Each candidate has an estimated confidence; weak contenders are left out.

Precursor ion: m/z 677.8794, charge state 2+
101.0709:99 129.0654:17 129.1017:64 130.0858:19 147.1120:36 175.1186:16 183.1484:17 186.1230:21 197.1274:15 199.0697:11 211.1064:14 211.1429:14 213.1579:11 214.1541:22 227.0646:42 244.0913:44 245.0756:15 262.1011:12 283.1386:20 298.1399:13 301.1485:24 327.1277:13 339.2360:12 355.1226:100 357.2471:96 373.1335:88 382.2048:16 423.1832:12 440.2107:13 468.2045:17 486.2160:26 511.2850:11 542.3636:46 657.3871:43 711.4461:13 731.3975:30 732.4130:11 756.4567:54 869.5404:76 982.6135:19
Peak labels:
- y1 +K, 147.1120
- y3 +PI, 357.2471
- y5 +GK, 542.3636
- y6 +D, 657.3871
- y7 +V, 756.4567
- y8 +L, 869.5404
- b2 +ED, 245.0756
- b3 +Q, 373.1335
- b4 +I, 486.2160
- y1-H2O, 129.1017
- y1-NH3, 130.0858
- y3-H2O, 339.2360
- b2-H2O, 227.0646
- b3-H2O, 355.1226
- b4-H2O, 468.2045
- int. PI-CO, 183.1484
- int. GK, 186.1230
- int. PI, 211.1429
- int. LV, 213.1579
- int. DQ, 244.0913
- int. DGK, 301.1485
- Imm-Q, 101.0709
Peptide candidates:
1. EDQILVDGKPIK	0.99
Mods: none; Formula: C60H103N15O20; Error: -4.5 ppm; Bond coverage: 8 of 11; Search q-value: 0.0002; Taxon: Nitrospira moscoviensis; Stretches of unproven order: E1-D2, G8-K9, P10-I11

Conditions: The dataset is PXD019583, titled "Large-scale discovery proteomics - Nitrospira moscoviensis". The sample was taken from Nitrospira moscoviensis. The sample: run type: fraction series; strain: M-1; genome: NZ_CP011801.1; material: cells; medium: NOB mineral salts medium with nitrite; setting: membrane bioreactor, steady state; extract: soluble protein fraction, high pH reversed-phase fractionated; fraction: high pH fraction 2. Proteins were subjected to digestion with trypsin. Mass spectrometer: Q Exactive.